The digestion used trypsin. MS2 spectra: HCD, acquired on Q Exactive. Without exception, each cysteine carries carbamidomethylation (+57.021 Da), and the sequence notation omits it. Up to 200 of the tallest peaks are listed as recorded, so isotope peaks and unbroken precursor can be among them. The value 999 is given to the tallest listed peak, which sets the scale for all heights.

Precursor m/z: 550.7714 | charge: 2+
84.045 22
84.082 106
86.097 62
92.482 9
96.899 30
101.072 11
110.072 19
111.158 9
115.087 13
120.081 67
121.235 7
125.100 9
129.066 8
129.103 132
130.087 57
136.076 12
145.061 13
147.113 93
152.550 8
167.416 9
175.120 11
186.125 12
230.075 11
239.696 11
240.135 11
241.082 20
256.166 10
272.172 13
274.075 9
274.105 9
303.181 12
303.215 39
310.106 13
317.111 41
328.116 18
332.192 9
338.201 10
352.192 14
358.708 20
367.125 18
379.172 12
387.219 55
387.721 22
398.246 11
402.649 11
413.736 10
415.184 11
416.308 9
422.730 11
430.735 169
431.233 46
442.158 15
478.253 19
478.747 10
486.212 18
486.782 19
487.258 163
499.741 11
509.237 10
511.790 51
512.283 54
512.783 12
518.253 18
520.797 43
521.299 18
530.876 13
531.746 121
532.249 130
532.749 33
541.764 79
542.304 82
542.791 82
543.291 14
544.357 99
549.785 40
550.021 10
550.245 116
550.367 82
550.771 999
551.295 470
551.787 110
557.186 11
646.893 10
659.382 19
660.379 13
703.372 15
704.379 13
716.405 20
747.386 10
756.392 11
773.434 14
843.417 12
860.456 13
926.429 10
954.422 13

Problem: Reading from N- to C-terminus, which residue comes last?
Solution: Lysine (K)

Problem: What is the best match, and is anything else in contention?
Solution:
1) [Gln->pyro-Glu]-QESGGDLQRK [almost certain, 99%]

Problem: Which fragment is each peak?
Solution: 84.045 [a1], 84.082 [imm. K-NH3], 86.097 [imm. L/I], 101.072 [imm. Q], 129.103 [y1-H2O], 130.087 [y1-NH3], 147.113 [y1], 241.082 [b2], 274.105 [internal ESG], 303.215 [y2], 310.106 [b3-H2O], 317.111 [internal SGGD], 328.116 [b3], 358.708 [y6++], 367.125 [b4-H2O], 387.219 [y7++], 387.721 [y7++ 13C], 430.735 [y8++], 431.233 [y8++ 13C], 442.158 [b5], 541.764 [p-H2O++], 544.357 [y4], 550.771 [p++], 557.186 [b6], 659.382 [y5], 716.405 [y6], 756.392 [y7-NH3], 773.434 [y7], 860.456 [y8], 954.422 [b9]